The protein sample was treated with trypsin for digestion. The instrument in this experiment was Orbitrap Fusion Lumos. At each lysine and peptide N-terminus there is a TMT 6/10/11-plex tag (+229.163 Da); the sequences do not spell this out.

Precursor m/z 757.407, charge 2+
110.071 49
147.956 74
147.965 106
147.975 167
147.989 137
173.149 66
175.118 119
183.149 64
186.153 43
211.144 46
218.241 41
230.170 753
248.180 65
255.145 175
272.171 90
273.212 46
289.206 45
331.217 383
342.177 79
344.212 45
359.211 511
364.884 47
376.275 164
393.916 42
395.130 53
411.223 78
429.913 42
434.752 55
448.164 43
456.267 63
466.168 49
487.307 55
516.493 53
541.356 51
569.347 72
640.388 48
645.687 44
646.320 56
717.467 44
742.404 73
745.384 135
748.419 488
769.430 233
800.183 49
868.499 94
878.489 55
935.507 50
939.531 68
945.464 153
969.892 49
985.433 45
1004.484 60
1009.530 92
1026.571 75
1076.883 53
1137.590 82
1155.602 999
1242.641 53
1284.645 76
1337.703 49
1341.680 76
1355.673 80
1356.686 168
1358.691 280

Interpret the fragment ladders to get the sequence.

Charge 2+ and m/z 757.407 put the neutral mass of the precursor at 1512.799 Da.

Reading the y ions from the C-terminus, with water plus a proton (19.018) as the start:
y1 175.118: +156.100 = R
y2 272.171: +97.053 = P
y? 646.320: +374.149 = unidentified residues
y? 745.384: +99.064 = V
y? 945.464: +200.080 = tentatively A + E, or C + P, order unknown
MH+ exceeds the last y ion by 568.34, corresponding to unidentified residues

b ladder as read from the N-terminus, with a proton (1.007) as the base:
b1 359.211: +358.204 = E with the terminal +229.16
b2 456.267: +97.056 = P
b3 569.347: +113.080 = L/I
b4 640.388: +71.041 = A
b5 769.430: +129.042 = E
b6 868.499: +99.069 = V
b7 939.531: +71.032 = A
b8 1026.571: +87.040 = S
b9 1155.602: +129.031 = E
b10 1242.641: +87.039 = S
Subtracting water and the last b ion from MH+: 253.16 = tentatively P + R, order unknown

The peptide assignment is EPLAEVASESPR, for which the calculated mass is 1512.799 Da. These steps cannot tell L from I.

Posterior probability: 0.99
Interpreted peaks: 175.118 -> y1, 183.149 -> internal PL-CO, 211.144 -> internal PL, 230.170 -> intact tag, 255.145 -> y2-NH3, 272.171 -> y2, 331.217 -> a1, 342.177 -> y3-NH3, 359.211 -> b1, 411.223 -> internal PLAE, 456.267 -> b2, 541.356 -> a3, 569.347 -> b3, 640.388 -> b4, 646.320 -> y6, 745.384 -> y7, 769.430 -> b5, 868.499 -> b6, 939.531 -> b7, 945.464 -> y9, 1026.571 -> b8, 1137.590 -> b9-H2O, 1155.602 -> b9, 1242.641 -> b10